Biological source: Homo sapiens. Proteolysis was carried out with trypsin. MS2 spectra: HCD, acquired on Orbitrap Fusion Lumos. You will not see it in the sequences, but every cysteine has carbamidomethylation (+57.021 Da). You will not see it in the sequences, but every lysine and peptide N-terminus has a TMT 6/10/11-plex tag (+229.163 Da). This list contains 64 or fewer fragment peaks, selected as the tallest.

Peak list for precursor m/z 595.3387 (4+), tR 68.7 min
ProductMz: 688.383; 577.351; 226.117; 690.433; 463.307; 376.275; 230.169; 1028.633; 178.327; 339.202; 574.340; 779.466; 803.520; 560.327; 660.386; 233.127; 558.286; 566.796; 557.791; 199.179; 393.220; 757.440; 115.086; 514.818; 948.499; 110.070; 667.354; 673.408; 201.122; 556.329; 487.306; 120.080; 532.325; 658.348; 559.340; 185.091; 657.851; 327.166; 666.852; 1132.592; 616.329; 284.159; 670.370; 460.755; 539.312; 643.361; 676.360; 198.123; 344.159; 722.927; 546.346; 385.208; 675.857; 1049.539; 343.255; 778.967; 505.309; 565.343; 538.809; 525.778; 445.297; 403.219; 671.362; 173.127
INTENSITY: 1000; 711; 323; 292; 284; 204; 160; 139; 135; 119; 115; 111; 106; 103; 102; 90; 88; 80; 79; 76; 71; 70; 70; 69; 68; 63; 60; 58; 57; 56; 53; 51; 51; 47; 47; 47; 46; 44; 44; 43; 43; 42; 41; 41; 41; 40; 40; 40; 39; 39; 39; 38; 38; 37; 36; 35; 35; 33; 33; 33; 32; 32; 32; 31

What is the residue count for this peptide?
The peptide is 18 residues long.

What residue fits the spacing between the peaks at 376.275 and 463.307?
Subtraction gives 87.032, which matches the residue mass of serine (S) (87.032).

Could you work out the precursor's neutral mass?
2377.326 Da, where the mass equals 4 times (m/z − 1.00728).

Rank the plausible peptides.
LSGSNPYTTVTPQIINSK
Match probability: 0.99
Not ruled out: none

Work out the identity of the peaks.
m/z 173.127: internal TV-CO
m/z 198.123: internal PQ-CO
m/z 201.122: internal TV
m/z 226.117: internal PQ
m/z 230.169: intact tag
m/z 327.166: internal TPQ
m/z 339.202: internal PQI
m/z 343.255: b1
m/z 376.275: y1
m/z 403.219: internal TTVT
m/z 445.297: y2-H2O
m/z 463.307: y2
m/z 487.306: b3
m/z 514.818: y7++
m/z 546.346: a4
m/z 556.329: b4-H2O
m/z 559.340: y3-H2O
m/z 560.327: y3-NH3
m/z 565.343: y8++
m/z 574.340: b4
m/z 577.351: y3
m/z 660.386: a5
m/z 670.370: b5-H2O
m/z 671.362: b5-NH3
m/z 673.408: y4-NH3
m/z 688.383: b5
m/z 690.433: y4
m/z 803.520: y5
m/z 948.499: b7
m/z 1028.633: y7
m/z 1049.539: b8
m/z 1132.592: b9-H2O

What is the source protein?
Alpha-actinin-4 (ACTN4, O43707), residues 605 to 622.

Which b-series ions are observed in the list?
b1, b3, b4, b5, b7 and b8.

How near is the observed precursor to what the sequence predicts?
That is an error of -0.1 ppm, since the calculated m/z is 595.3387.

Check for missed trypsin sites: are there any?
Missed cleavages: none.